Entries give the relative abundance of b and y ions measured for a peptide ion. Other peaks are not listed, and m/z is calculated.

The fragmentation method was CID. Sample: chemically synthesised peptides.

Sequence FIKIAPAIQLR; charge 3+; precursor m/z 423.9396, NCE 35
<peaks>
175.119 / 321 y1
195.131 / 21 b3^2+
208.634 / 419 y3^2+
251.673 / 56 b4^2+
261.160 / 867 b2
265.176 / 2844 y4^2+
287.192 / 403 b5^2+
288.203 / 2644 y2
300.695 / 142 y5^2+
335.718 / 2389 b6^2+
349.221 / 6387 y6^2+
371.237 / 4844 b7^2+
384.740 / 137 y7^2+
389.255 / 173 b3
416.262 / 10000 y3
427.779 / 146 b8^2+
491.808 / 1364 b9^2+
502.339 / 168 b4
505.329 / 3591 y9^2+
529.346 / 4573 y4
548.350 / 181 b10^2+
561.872 / 321 y10^2+
573.376 / 2908 b5
600.383 / 1628 y5
670.429 / 132 b6
697.436 / 555 y6
741.466 / 5850 b7
768.473 / 19 y7
854.550 / 417 b8
881.557 / 41 y8
982.608 / 39 b9
</peaks>

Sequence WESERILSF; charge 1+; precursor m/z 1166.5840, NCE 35
<peaks>
366.202 / 69 y3
403.161 / 175 b3
479.286 / 53 y4
532.204 / 175 b4
635.388 / 3586 y5
688.305 / 2869 b5
764.430 / 369 y6
801.389 / 755 b6
851.462 / 10000 y7
914.473 / 1250 b7
980.505 / 283 y8
1001.505 / 2035 b8
</peaks>

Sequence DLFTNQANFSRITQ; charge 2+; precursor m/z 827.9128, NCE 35
<peaks>
248.124 / 1381 y2
361.208 / 1202 y3
376.187 / 421 b3
477.234 / 568 b4
517.309 / 2423 y4
532.778 / 11 y9^2+
591.277 / 183 b5
604.341 / 3418 y5
640.323 / 996 y11^2+
647.812 / 1401 b11^2+
704.354 / 2144 b12^2+
713.857 / 3088 y12^2+
719.336 / 1254 b6
751.410 / 2292 y6
754.878 / 9844 b13^2+
770.399 / 143 y13^2+
790.373 / 1740 b7
865.453 / 3228 y7
904.416 / 585 b8
936.490 / 2954 y8
1051.484 / 1952 b9
1064.548 / 1146 y9
1138.516 / 872 b10
1178.591 / 1494 y10
1279.639 / 1361 y11
1294.617 / 3899 b11
1407.702 / 10000 b12
1426.707 / 140 y12
1508.749 / 4731 b13
</peaks>